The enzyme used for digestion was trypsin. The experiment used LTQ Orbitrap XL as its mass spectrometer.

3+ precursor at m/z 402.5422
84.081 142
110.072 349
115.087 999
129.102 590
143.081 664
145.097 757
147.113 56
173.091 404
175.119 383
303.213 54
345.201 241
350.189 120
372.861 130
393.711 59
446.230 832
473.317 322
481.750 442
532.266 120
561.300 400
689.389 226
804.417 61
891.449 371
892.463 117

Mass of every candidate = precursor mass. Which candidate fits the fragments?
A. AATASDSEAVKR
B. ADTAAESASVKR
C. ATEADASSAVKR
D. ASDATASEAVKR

It's A: AATASDSEAVKR. Matches (b and y ions) = 11 for A, 2 for B, 4 for C and 5 for D.

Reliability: near certain, 99%
Annotation:
m/z 84.081: imm. K-NH3
m/z 115.087: a2
m/z 143.081: b2
m/z 145.097: internal AT-CO
m/z 173.091: internal AT
m/z 175.119: y1
m/z 303.213: y2
m/z 345.201: y6++
m/z 393.711: y7-H2O++
m/z 446.230: y8++
m/z 473.317: y4
m/z 481.750: y9++
m/z 532.266: y10++
m/z 689.389: y6
m/z 804.417: y7
m/z 891.449: y8